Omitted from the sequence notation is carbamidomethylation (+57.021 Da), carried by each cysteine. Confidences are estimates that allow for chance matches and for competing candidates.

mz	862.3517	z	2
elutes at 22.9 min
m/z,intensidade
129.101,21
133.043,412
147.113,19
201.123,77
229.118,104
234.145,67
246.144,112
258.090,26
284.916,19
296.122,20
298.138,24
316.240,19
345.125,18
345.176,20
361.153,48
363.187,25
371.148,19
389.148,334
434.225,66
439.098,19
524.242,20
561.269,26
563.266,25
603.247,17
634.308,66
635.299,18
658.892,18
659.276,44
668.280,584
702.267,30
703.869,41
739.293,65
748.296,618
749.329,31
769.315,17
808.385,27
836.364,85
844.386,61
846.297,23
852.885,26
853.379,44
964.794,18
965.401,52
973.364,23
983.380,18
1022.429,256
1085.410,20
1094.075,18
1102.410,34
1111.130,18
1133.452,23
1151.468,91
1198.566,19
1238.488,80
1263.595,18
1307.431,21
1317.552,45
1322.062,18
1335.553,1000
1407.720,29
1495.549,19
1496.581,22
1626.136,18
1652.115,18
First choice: DLCPSEGESDAEAESK 99%
Calculated mass: 1722.6890 Da
Mass error: -0.1 ppm
Precursor neutral mass: 1722.689 Da
Order taken from the database: D1-L2, P4-S5
Marked peaks: 1335.553 = y_13, 748.296 = y_14^2, 668.280 = y_13^2, 133.043 = immonium C(cam), 389.148 = b_3, 1022.429 = y_10, 229.118 = b_2, 1151.468 = y_11, 836.364 = y_8, 201.123 = a_2, 234.145 = y_2, 634.308 = y_6, 434.225 = y_4, 739.293 = y_14-H2O^2, 965.401 = y_9, 361.153 = a_3, 1317.552 = y_13-H2O, 659.276 = y_13-H2O^2, 749.329 = y_7, 258.090 = CP internal, 563.266 = y_5, 363.187 = y_3, 1133.452 = y_11-H2O, 129.101 = y_1-H2O, 345.176 = y_3-H2O, 147.113 = y_1, 345.125 = CPS internal

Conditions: Fragmentation type: HCD. The sample consists of synthetic peptides.